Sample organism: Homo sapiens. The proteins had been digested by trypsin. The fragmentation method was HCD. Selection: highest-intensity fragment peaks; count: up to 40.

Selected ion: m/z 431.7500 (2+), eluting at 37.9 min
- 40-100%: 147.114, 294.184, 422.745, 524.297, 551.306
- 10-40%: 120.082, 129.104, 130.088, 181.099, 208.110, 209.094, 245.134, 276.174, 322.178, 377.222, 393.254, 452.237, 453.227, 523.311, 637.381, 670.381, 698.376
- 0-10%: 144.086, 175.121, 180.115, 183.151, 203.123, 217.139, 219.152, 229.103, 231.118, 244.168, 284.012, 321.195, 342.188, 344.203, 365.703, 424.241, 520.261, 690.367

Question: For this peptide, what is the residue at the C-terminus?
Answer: K = lysine.

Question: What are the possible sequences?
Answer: QPIMVFK
Match confidence: almost certain

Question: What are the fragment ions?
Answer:
120.08	F immonium
129.10	y1-H2O
130.09	y1-NH3
147.11	y1
203.12	int. MV-CO
208.11	b2-H2O
209.09	b2-NH3
217.14	int. IM-CO
231.12	int. MV
245.13	int. IM
276.17	y2-H2O
294.18	y2
321.20	b3-H2O
322.18	b3-NH3
342.19	int. PIM
344.20	int. IMV
393.25	y3
422.75	precursor-H2O++
452.24	b4-H2O
524.30	y4
551.31	b5-H2O
637.38	y5
698.38	b6-H2O

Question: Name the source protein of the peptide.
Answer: E3 ubiquitin-protein ligase COP1 (COP1, Q8NHY2), residues 590 to 596.

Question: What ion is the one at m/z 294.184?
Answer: m/z 294.184 corresponds to y2, i.e. the last 2 residues (FK), charge 1+.

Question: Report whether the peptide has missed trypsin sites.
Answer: Zero.

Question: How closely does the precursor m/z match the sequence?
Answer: Theoretical m/z 431.7464; mass error +8.3 ppm.